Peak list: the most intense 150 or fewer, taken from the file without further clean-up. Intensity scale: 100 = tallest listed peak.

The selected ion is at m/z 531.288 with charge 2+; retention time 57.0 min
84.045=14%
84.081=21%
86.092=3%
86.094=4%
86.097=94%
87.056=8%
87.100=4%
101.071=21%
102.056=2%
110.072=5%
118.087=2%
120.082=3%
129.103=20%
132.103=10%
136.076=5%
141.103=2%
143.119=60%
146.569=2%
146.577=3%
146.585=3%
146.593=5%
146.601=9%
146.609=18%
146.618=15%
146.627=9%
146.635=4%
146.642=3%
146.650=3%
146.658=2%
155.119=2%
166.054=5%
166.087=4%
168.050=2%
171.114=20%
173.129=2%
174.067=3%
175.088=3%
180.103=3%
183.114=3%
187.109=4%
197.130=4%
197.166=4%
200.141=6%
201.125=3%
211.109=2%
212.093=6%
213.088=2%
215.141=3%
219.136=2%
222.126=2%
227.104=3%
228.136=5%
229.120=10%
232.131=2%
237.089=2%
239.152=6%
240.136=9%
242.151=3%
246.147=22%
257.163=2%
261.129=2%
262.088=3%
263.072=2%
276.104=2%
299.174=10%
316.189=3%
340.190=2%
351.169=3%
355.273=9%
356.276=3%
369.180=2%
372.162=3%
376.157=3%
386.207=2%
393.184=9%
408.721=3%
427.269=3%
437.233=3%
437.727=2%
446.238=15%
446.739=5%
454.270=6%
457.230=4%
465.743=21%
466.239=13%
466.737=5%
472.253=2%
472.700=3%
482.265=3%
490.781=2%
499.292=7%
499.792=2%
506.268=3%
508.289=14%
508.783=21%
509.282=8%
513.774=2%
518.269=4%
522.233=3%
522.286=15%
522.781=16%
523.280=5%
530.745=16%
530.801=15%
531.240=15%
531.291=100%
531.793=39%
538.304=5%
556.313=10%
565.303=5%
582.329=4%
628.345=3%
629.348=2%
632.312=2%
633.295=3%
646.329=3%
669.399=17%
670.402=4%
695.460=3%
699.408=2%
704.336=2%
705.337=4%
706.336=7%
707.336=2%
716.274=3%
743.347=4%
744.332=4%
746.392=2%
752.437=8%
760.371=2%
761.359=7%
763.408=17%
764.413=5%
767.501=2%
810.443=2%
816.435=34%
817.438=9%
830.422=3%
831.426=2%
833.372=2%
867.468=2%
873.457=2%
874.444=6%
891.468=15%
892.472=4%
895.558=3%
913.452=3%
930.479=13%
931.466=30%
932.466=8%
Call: GLQKELM[Oxidation]NL 0.99
PTMs: oxidation on M7
Formula: C45H80N12O15S
Theoretical neutral mass: 1060.5587 Da
Explained intensity: 60%
Bond coverage: 7 of 8
From protein: Prolyl 3-hydroxylase OGFOD1 (OGFOD1, Q8N543)
Protein positions: 78-86
Neutral mass: 1060.561 Da
Fragment matches: 84.045 = E-H2O immonium; 84.081 = K-NH3 immonium; 86.097 = L/I immonium; 87.056 = N immonium; 87.100 = L/I immonium iso1; 101.071 = Q immonium; 102.056 = E immonium; 132.103 = y1; 143.119 = a2; 171.114 = b2; 228.136 = y2-H2O; 229.120 = y2-NH3; 242.151 = internal-LQ; 246.147 = y2; 257.163 = internal-QK; 261.129 = internal-LM[Oxidation]; 262.088 = internal-M[Oxidation]N; 299.174 = b3; 376.157 = y3-NH3; 386.207 = internal-QKE; 393.184 = y3; 408.721 = b7++; 427.269 = b4; 437.233 = y7-H2O++; 437.727 = y7-NH3++; 446.238 = y7++; 446.739 = y7++ iso1; 457.230 = b8-NH3++; 465.743 = b8++; 499.292 = prec-CH4SO++; 499.792 = prec-CH4SO++ iso1; 506.268 = y4; 518.269 = internal-KELM[Oxidation]; 522.286 = prec-H2O++; 522.781 = prec-NH3++; 523.280 = prec-NH3++ iso1; 531.291 = prec++; 531.793 = prec++ iso1; 538.304 = b5-H2O; 556.313 = b5; 669.399 = b6; 670.402 = b6 iso1; 699.408 = y6-CH4SO; 752.437 = b7-CH4SO; 763.408 = y6; 764.413 = y6 iso1; 816.435 = b7; 817.438 = b7 iso1; 873.457 = y7-H2O; 874.444 = y7-NH3; 891.468 = y7; 892.472 = y7 iso1; 913.452 = b8-NH3; 930.479 = b8

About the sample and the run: Derived from Homo sapiens. Sample conditions: run type: fraction series; strain: SK-N-MC expressing HLA-A*02:01; material: cells; health: Ewing sarcoma; treatment: interferon gamma; dose: 100 IU/mL; time: 24 h; extract: HLA class I peptides (bb7.2 immunoprecipitation); fraction: 4. The samples were not digested with a protease. MS/MS on Orbitrap Fusion, fragmentation by HCD.